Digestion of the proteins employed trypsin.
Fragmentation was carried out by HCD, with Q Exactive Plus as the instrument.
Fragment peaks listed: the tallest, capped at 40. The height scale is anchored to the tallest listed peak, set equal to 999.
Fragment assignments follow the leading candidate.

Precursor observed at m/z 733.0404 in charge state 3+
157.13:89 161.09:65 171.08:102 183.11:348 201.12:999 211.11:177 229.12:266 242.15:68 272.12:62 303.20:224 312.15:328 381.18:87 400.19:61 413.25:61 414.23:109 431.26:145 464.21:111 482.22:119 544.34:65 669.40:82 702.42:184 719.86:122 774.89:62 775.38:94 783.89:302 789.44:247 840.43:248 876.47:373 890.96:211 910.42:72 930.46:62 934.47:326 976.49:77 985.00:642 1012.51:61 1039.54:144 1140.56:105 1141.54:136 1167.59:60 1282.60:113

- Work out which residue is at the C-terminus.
  Lysine, K.

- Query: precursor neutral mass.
  2196.099 Da, i.e. (m/z − 1.00728) × 3.

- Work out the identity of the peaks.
  303.20 is y3 +GVK; 431.26 is y4 +Q; 544.34 is y5 +I; 702.42 is y7 +GT; 789.44 is y8 +S; 876.47 is y9 +S; 1039.54 is y10 +Y; 1167.59 is y11 +Q; 719.86 is y13++ +RD; 783.89 is y14++ +Q; 840.43 is y15++ +I; 890.96 is y16++ +T; 934.47 is y17++ +S; 985.00 is y18++ +T; 229.12 is b2 +EV; 413.25 is y4-H2O; 414.23 is y4-NH3; 774.89 is y14-H2O++; 775.38 is y14-NH3++; 976.49 is y18-NH3++; 211.11 is b2-H2O; 312.15 is b3-H2O; 1012.51 is b9-H2O; 1140.56 is b10-H2O; 1141.54 is b10-NH3; 201.12 is a2; 242.15 is internal IQ

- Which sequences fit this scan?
  EVTSTIQRDQYSSGTIQGVK 99%

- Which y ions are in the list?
  y3, y4, y5, y7, y8, y9, y10, y11, y13, y14, y15, y16, y17 and y18.

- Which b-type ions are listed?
  b2.

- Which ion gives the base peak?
  The peak at m/z 201.12 belongs to a2, i.e. the first 2 residues (EV), charge 1+, minus CO.